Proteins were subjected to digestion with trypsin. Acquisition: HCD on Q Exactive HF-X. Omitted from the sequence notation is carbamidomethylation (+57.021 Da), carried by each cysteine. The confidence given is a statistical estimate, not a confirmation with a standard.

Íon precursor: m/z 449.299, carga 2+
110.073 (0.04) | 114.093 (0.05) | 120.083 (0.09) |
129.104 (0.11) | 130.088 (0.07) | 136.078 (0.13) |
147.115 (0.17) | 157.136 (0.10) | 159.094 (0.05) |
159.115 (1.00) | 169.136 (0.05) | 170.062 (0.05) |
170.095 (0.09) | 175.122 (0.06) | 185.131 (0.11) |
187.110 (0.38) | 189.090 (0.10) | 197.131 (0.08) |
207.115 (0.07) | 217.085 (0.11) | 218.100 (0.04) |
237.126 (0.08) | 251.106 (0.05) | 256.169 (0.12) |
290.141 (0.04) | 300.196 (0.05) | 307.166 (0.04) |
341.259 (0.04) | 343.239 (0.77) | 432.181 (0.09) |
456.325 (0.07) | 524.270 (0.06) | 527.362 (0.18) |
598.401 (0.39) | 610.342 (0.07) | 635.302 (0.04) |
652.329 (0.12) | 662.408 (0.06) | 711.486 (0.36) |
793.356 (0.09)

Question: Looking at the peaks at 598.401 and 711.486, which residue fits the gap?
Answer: A difference of 113.085 is observed; it matches leucine or isoleucine (L/I), residue mass 113.084.

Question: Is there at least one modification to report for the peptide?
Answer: Negative.

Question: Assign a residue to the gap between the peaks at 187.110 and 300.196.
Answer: Delta = 113.086; match: leucine or isoleucine (L/I) (residue mass 113.084).

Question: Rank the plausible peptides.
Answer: {"SVIAAIPVK": "99%"}

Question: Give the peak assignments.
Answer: 159.115 (a2+), 343.239 (y3+), 598.401 (y6+), 187.110 (b2+), 711.486 (y7+), 527.362 (y5+), 147.115 (y1+), 256.169 (IAA internal), 185.131 (IA internal), 129.104 (y1-H2O+), 157.136 (IA-CO internal), 197.131 (PV internal), 456.325 (y4+), 130.088 (y1-NH3+), 300.196 (b3+), 169.136 (PV-CO internal)

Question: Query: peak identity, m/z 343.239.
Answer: For m/z 343.239, the assignment is y3+: the last 3 residues (PVK), charge 1+.

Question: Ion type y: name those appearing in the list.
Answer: y1, y3, y4, y5, y6 and y7.

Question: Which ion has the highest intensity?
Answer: m/z 159.115: a2+, the first 2 residues (SV), charge 1+, minus CO.